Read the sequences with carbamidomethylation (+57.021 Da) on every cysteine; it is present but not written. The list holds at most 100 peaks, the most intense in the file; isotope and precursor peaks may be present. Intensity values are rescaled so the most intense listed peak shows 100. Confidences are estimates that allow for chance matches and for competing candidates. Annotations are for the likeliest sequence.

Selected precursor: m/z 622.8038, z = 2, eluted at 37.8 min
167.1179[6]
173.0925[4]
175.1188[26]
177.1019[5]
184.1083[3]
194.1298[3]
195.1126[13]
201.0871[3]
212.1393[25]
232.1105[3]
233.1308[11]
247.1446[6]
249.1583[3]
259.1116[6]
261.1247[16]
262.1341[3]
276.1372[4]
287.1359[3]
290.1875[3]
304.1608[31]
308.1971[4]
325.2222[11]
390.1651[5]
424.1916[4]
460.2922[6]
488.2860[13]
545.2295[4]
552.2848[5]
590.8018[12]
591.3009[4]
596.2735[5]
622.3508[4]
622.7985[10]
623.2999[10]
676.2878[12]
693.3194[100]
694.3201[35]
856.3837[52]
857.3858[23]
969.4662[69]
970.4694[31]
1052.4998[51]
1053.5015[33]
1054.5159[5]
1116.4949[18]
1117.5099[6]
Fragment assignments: 175.12 is y1 +R, 304.16 is y2 +E, 693.32 is y5 +PYE, 856.38 is y6 +Y, 969.47 is y7 +L, 1116.49 is y8 +M[Oxidation], 276.14 is b2 +KM[Oxidation], 552.28 is b4 +LY, 287.14 is y2-NH3, 676.29 is y5-NH3, 1052.50 is y8-CH4SO, 212.14 is b2-CH4SO, 259.11 is b2-NH3, 325.22 is b3-CH4SO, 488.29 is b4-CH4SO, 590.80 is p-CH4SO 2+, 622.80 is p 2+, 233.13 is int. M[Oxidation]L-CO, 261.12 is int. M[Oxidation]L, 390.17 is int. PYE, 424.19 is int. M[Oxidation]LY, 591.30 is p-CH4SO 2+ isotope, 623.30 is p 2+ isotope, 694.32 is y5 isotope, 857.39 is y6 isotope, 970.47 is y7 isotope, 1053.50 is y8-CH4SO isotope
Assignment: KM[Oxidation]LYPYEER
ID confidence: 0.99
PTMs: oxidation on M2
Molecular formula: C56H85N13O17S
Precursor mass error: +1.9 ppm
Share of listed intensity explained: 88%

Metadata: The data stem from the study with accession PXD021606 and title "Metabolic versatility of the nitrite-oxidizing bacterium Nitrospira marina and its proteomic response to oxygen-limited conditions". Sample origin: Nitrospira marina Nb-295. Sample details: strain: Nb-295; material: cells. Proteins were digested with trypsin. Spectrometer: Q Exactive.